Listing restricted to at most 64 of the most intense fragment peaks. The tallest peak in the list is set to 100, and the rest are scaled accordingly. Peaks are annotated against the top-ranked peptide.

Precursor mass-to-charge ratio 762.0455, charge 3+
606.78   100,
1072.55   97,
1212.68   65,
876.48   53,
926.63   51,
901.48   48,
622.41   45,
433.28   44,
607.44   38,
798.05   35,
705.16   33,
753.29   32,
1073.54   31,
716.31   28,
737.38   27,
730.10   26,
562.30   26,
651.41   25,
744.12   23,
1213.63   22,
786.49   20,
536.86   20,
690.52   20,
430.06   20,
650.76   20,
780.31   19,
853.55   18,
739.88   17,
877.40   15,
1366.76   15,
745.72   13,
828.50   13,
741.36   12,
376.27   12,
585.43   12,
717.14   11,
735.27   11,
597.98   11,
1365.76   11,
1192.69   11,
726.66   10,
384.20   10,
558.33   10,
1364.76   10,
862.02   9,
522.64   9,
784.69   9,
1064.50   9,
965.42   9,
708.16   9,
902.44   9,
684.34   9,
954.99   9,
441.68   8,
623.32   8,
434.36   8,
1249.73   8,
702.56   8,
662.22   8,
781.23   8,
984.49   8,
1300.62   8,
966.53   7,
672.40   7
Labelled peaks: 376.27 [y1]; 433.28 [y2]; 434.36 [y2 iso1]; 536.86 [b8++]; 558.33 [y7++]; 562.30 [y3]; 585.43 [b9++]; 597.98 [y8-H2O++]; 606.78 [y8++]; 650.76 [b10++]; 672.40 [y4-H2O]; 690.52 [y4]; 705.16 [y10++]; 716.31 [b5 or b11++]; 798.05 [b12++]; 828.50 [y12++]; 853.55 [y5]; 862.02 [b13++]; 876.48 [b6]; 877.40 [b6 iso1]; 926.63 [b14++]; 954.99 [b15++]; 984.49 [y6]; 1072.55 [b8]; 1073.54 [b8 iso1]; 1212.68 [y8]; 1213.63 [y8 iso1]; 1300.62 [b10]
Shortlist:
1. [TMT6plex]-VDGQSC[Carbamidomethyl]PVPMMYQEGK[TMT6plex] - 99%
PTMs: a TMT 6/10/11-plex tag on the N-terminus, carbamidomethylation on C6 and a TMT 6/10/11-plex tag on K16
Error: +1.9 ppm
Cleavages seen: 10 of 15
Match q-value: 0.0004
Protein match: Antithrombin-III (Serpinc1, P32261)
Protein positions: 275-290
Neutral mass: 2283.115 Da
Order not fixed by the main ion series: V1-Q4, S5-C6, P7-V8

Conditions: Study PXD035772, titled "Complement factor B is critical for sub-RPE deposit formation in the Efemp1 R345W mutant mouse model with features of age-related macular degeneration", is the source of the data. Biological source: Mus musculus. Enzymatic digestion was performed using trypsin. Tandem mass spectra were obtained on Orbitrap Fusion Lumos by means of CID fragmentation. Low-resolution MS/MS; allow 0.5 m/z on fragment masses.